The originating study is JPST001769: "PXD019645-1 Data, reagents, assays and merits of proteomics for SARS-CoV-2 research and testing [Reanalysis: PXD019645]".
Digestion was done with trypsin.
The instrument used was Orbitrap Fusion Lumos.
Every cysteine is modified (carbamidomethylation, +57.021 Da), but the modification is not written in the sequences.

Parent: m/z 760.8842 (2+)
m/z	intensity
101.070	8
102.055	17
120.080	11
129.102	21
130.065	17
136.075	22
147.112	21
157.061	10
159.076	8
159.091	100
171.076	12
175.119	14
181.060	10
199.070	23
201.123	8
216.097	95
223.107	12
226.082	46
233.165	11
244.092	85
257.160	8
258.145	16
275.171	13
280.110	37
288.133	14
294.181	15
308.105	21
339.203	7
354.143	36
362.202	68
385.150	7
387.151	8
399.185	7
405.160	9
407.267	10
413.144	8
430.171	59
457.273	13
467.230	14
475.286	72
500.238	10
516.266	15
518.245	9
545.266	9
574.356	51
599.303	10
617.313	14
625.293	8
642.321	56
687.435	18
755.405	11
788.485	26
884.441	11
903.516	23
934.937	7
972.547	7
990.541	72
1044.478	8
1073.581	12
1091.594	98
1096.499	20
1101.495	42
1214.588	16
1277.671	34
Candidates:
* NEWTSDTIVLSQK: secure
Chemical formula: C66H105N17O24
Error: +1.3 ppm
Bonds covered: 11 of 12
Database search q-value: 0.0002
Precursor neutral mass: 1519.754 Da
Order not shown by the fragments: N1-E2
Identified fragments: 101.070 is immonium Q, 102.055 is immonium E, 129.102 is y1-H2O, 147.112 is y1, 159.091 is immonium W, 201.123 is internal LS, 216.097 is a2, 226.082 is b2-H2O, 244.092 is b2, 257.160 is y2-H2O, 258.145 is y2-NH3, 275.171 is y2, 288.133 is internal WT, 362.202 is y3, 405.160 is internal TSDT, 413.144 is b3-NH3, 430.171 is b3, 457.273 is y4-H2O, 475.286 is y4, 574.356 is y5, 687.435 is y6, 788.485 is y7, 903.516 is y8, 990.541 is y9, 1073.581 is y10-H2O, 1091.594 is y10, 1277.671 is y11